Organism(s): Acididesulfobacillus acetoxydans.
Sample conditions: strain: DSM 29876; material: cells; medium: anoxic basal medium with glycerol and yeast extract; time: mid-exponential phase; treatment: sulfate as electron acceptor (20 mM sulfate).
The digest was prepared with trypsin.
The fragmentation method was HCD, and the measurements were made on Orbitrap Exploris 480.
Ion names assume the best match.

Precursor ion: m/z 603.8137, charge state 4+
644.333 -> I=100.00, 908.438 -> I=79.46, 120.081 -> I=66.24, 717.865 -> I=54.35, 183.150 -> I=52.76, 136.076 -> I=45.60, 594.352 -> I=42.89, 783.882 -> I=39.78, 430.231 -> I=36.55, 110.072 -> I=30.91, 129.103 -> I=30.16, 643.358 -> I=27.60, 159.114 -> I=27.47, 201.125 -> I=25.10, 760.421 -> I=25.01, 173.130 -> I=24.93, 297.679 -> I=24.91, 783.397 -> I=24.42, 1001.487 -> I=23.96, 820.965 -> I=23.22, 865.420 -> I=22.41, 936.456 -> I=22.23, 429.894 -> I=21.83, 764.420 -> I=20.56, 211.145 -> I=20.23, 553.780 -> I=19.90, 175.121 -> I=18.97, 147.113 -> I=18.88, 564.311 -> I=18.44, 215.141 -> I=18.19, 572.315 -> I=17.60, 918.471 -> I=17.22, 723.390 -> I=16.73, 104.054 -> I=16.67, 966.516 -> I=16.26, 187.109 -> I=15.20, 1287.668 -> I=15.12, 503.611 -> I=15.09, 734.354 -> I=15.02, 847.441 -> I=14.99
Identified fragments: 104.054 (imm. M) | 110.072 (imm. H) | 120.081 (imm. F) | 129.103 (y1-H2O) | 136.076 (imm. Y) | 147.113 (y1) | 159.114 (internal-SV-CO) | 173.130 (a2) | 183.150 (internal-PL-CO) | 187.109 (internal-SV) | 201.125 (b2) | 211.145 (internal-PL) | 297.679 (y5++) | 429.894 (y12+++) | 553.780 (y20++++) | 594.352 (y5) | 644.333 (y12++) | 717.865 (y13++) | 723.390 (y6) | 783.397 (y14++) | 908.438 (y16++) | 966.516 (y9) | 1001.487 (y18++) | 1287.668 (y12)
Best candidate: LSPLSVSYMFPSHGSVEPGHRK, probability 90%
Mods: none; Elemental formula: C108H166N30O31S; Precursor mass error: +8.3 ppm; Explained intensity: 70%; Protein: Nicotinate-nucleotide--dimethylbenzimidazole phosphoribosyltransferase (cobT, A0A8S0XBY8); Location: 288-309; Protein's organism: Acididesulfobacillus acetoxydans; Stretches of unproven order: L1-S2, P3-L4, S5-V6, S7-Y8, P11-H13, G14-V16, P18-R21